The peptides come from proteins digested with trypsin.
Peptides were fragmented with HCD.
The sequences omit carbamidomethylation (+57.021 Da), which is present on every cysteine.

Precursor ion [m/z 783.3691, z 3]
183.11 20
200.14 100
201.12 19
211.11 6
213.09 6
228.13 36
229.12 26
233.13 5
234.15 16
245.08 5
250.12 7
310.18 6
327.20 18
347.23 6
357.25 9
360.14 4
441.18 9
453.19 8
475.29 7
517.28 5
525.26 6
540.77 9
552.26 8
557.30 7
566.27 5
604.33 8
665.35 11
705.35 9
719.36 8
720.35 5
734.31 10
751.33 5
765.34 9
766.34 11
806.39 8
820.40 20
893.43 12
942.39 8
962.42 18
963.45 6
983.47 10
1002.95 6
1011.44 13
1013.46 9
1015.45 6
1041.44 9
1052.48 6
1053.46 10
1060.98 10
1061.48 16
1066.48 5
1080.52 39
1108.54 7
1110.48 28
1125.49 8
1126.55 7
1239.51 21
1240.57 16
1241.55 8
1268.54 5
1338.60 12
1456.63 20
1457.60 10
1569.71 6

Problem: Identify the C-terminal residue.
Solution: Lysine [K].

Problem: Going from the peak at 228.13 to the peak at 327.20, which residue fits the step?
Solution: A gap of 99.07 fits valine (V), residue mass 99.07.

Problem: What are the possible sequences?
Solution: NLVNNSHISECPYTDEQISK
Posterior probability: 99%

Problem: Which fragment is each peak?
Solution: y2 (234.15), y3 (347.23), y4 (475.29), y5 (604.33), y6 (719.36), y7 (820.40), y8 (983.47), y9 (1080.52), y9 2+ (540.77), y10 (1240.57), y12 (1456.63), y13 (1569.71), y17 2+ (1011.44), y18 2+ (1060.98), b2 (228.13), b3 (327.20), b10 (1108.54), y17-NH3 2+ (1002.95), y18-NH3 2+ (1052.48), b2-NH3 (211.11), b3-NH3 (310.18), a2 (200.14), IS-H2O internal (183.11), IS internal (201.12), DE internal (245.08), NNSH internal (453.19), y18 2+ M+1 (1061.48)
Likely co-fragmented peptide: EVVEGCSTGMCPLK (2+), giving b2 (229.12), y3 (357.25), y4 (517.28), y6 (705.35), y7 (806.39), y8 (893.43), y9 (1053.46), y10 (1110.48)